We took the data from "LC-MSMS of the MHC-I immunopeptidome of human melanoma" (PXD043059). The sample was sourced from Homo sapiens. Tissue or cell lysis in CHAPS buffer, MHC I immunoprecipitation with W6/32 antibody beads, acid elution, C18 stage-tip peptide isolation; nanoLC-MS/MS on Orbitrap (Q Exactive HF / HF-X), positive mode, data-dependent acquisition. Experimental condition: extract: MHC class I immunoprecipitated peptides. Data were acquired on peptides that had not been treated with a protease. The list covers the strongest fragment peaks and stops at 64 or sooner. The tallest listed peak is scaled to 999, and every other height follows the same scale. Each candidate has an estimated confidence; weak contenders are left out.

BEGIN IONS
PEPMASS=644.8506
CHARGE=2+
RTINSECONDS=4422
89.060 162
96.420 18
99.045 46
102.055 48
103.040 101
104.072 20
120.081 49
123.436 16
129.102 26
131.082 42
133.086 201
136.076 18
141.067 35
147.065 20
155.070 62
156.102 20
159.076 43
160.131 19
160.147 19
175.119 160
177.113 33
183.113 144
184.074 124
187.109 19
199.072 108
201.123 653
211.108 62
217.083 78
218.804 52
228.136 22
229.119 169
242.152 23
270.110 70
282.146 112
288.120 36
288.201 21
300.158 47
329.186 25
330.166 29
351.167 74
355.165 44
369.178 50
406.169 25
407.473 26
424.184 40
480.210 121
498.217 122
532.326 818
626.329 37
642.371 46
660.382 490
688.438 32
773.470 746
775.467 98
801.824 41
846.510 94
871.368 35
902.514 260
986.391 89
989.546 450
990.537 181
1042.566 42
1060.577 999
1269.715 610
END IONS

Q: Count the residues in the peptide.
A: Its length is 11 residues.

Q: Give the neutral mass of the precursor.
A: By the relation M = (m/z − 1.00728) × 2, M is 1287.687 Da.

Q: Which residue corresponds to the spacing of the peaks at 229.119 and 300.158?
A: The spacing comes out at 71.039. That corresponds to alanine (A), residue mass 71.037.

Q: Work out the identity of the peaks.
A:
175.119: y1
288.201: y2
532.326: y4
660.382: y5
773.470: y6
902.514: y7
989.546: y8
1060.577: y9
229.119: b2
300.158: b3
1042.566: y9-H2O
211.108: b2-H2O
282.146: b3-H2O
369.178: b4-H2O
498.217: b5-H2O
102.055: a1
201.123: a2
131.082: AS-CO internal
141.067: AS-H2O internal
159.076: AS internal
199.072: SE-H2O internal
217.083: SE internal
242.152: IQ internal
270.110: ASE-H2O internal
288.120: ASE internal
330.166: SEI internal
120.081: immonium F

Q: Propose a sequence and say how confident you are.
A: EVASEIQPFLR
Assignment confidence: high, 99%

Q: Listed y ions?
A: y1, y2, y4, y5, y6, y7, y8 and y9.